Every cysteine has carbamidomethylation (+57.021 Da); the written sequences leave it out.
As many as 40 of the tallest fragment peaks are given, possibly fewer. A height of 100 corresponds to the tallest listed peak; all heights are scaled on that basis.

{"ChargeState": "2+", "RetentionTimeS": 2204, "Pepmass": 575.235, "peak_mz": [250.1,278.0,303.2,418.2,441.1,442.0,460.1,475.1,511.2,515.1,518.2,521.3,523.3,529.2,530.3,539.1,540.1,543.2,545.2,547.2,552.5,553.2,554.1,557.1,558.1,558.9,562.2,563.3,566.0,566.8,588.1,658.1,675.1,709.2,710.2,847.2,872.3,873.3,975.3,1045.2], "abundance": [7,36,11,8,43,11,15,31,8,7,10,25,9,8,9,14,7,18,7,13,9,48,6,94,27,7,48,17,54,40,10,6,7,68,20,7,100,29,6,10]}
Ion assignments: 303.2 (y3), 418.2 (y4), 475.1 (y5), 562.2 (y6), 709.2 (y7), 872.3 (y8), 518.2 (y9++), 278.0 (b2), 441.1 (b3), 588.1 (b4), 675.1 (b5), 847.2 (b7), 975.3 (b9), 545.2 (y6-NH3), 658.1 (b5-NH3), 250.1 (a2), 566.0 (precursor-H2O++), 442.0 (b3 iso1), 563.3 (y6 iso1), 710.2 (y7 iso1), 873.3 (y8 iso1)
Plausible peptides:
#1 NM(diox)YFSGDGAR, very likely, 90%
Chemical formula: C47H68N14O18S; Intensity explained: 59%; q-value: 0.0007; Precursor neutral mass: 1148.455 Da

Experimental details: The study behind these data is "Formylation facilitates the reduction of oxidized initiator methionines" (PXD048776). The sample analysed here came from Escherichia coli. Recorded for this sample: method: C18 nanoLC, Orbitrap Fusion Lumos, positive mode, DDA CID. The proteins underwent trypsin digestion. Spectra were acquired by CID fragmentation. Expect fragment mass errors of up to 0.5 m/z.